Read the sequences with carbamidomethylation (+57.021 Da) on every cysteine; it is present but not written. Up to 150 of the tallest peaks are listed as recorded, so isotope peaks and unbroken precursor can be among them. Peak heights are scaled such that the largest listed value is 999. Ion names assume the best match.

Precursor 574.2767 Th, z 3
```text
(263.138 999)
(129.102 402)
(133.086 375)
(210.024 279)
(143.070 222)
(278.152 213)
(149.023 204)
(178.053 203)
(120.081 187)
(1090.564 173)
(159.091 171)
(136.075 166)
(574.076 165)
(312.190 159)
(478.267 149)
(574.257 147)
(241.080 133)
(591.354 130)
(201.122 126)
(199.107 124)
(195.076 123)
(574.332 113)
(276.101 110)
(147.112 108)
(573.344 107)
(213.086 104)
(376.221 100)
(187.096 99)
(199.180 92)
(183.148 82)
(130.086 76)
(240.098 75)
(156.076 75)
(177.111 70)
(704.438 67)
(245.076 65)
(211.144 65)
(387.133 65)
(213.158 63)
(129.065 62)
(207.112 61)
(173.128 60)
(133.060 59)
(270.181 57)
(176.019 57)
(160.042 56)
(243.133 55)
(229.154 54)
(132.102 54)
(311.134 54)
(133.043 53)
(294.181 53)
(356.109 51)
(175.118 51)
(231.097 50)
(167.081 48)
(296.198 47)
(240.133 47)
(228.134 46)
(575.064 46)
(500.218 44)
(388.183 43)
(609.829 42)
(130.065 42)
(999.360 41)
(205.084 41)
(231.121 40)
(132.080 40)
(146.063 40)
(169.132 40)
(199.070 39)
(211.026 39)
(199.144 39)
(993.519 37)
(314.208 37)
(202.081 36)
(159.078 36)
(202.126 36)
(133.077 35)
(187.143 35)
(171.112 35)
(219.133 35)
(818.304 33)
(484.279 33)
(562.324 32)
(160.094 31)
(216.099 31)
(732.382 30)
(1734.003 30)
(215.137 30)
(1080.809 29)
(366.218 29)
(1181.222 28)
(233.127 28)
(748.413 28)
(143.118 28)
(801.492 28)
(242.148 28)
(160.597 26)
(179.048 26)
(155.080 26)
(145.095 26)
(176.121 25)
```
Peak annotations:
147.11	y(1)
278.15	y(2)
478.27	y(4)
591.35	y(5)
704.44	y(6)
993.52	y(8)
1090.56	y(9)
609.83	y(10)²⁺
129.10	y(1)-H2O
130.09	y(1)-NH3
231.12	y(4)-NH3²⁺
241.08	b(2)-H2O
356.11	b(3)-H2O
999.36	b(8)-H2O
231.10	a(2)
133.04	immonium C(cam)
Sequence: EEDEKPCELLSIMK [very strong, 99%]
Formula: C72H121N17O27S2
Theoretical neutral mass: 1719.8059 Da
Intensity explained: 20%
Cleavages seen: 8 of 13
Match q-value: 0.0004
Measured neutral mass: 1719.808 Da

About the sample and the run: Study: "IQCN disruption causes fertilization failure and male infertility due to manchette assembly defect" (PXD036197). Derived from Mus musculus. Conditions of this sample: strain: C57BL/6J; material: testis; time: 8 weeks of age; extract: calmodulin immunoprecipitation eluate. Peptides were produced with trypsin as the protease. The data come from Q Exactive HF. Fragments with a clear isotope pattern were recalculated as singly charged ions.